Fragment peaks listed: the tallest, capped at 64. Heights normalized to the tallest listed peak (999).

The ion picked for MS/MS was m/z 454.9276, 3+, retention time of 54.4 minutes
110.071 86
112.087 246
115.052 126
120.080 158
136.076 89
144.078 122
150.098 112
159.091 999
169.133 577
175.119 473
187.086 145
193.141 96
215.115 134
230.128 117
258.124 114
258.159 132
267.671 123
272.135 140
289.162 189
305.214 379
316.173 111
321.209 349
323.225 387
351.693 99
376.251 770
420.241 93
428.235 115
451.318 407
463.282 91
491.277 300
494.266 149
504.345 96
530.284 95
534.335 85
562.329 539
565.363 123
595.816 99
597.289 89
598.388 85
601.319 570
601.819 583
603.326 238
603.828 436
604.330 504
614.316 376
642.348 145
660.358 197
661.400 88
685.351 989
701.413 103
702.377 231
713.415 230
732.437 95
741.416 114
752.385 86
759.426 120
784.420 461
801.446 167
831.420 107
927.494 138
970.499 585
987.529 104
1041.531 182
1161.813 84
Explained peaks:
175.119 → y1
289.162 → y2
316.173 → y4^2+
702.377 → y5
351.693 → y5^2+
801.446 → y6
987.529 → y7
494.266 → y7^2+
376.251 → b1
562.329 → b2
661.400 → b3
732.437 → b4
272.135 → y2-17
428.235 → y3-17
614.316 → y4-17
685.351 → y5-17
784.420 → y6-17
970.499 → y7-17
534.335 → a2
230.128 → internal-AW-28
258.124 → internal-AW
112.087 → immonium R-17
159.091 → immonium W
305.214 → cleaved tag
Suggested sequence: (tmtpro)-AWVAWRNR, 99%
Modified residues: a TMTpro tag on the N-terminus; Formula: C57[13C]7H96N18[15N]2O13; Share of listed intensity explained: 49%; Bonds covered: 6 of 7; Order not fixed by the main ion series: W5-R6

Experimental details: Sample: Homo sapiens. The proteins were cleaved with trypsin. Instrument and fragmentation method: Orbitrap Exploris 480, HCD.